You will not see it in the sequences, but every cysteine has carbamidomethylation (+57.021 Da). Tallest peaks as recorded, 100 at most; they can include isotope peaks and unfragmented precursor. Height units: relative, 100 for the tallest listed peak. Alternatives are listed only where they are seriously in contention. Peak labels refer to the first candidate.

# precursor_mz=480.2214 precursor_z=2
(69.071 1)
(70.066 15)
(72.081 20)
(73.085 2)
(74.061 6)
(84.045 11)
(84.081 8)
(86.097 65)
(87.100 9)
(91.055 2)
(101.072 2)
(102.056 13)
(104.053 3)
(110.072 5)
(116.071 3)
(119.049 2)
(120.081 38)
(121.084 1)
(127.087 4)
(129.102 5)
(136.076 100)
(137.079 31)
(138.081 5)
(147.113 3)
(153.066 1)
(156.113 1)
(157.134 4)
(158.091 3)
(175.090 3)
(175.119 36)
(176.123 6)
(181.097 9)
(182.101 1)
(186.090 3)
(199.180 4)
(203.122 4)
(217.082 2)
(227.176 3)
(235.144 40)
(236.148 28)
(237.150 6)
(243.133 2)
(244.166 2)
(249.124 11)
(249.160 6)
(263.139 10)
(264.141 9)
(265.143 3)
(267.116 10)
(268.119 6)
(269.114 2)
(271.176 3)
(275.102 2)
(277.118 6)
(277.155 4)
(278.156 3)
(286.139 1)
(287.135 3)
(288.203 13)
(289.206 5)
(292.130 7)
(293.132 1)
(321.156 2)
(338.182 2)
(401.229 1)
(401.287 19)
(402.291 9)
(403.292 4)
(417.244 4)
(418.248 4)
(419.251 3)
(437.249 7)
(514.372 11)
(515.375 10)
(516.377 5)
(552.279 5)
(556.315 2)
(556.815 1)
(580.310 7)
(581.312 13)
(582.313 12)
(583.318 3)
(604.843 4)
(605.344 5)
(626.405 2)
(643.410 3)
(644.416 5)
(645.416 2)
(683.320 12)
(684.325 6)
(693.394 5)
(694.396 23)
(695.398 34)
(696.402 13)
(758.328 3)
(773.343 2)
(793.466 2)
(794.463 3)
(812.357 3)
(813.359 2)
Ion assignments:
immonium V	72.081
immonium V M+1	73.085
immonium E-18	84.045
immonium E	102.056
immonium M	104.053
immonium F	120.081
immonium F M+1	121.084
immonium Y	136.076
y1-17	158.091
y1	175.119
y1 M+1	176.123
a2	249.124
b2	277.118
y2-17	321.156
y2	338.182
y3	437.249
y4	552.279
y5	683.320
y5 M+1	684.325
y6	812.357
y6 M+1	813.359
What it could be: {"FEMDVYR": "firm, 99%"}
PTMs: none; Precursor error: +6.7 ppm; Intensity explained: 33%; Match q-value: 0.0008; From protein: FAT atypical cadherin 1 (Fat1, A0A1L1SQU7); Location: 368-374; Observed mass: 958.428 Da; Residues whose order the peaks leave open: none

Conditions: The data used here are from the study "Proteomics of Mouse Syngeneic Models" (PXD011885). Material from Mus musculus was analysed. Sample details: strain: LLCsr; tumor type: lung cancer; extract: membrane-enriched fraction. Proteolysis: trypsin. Instrument and fragmentation method: Q Exactive, HCD.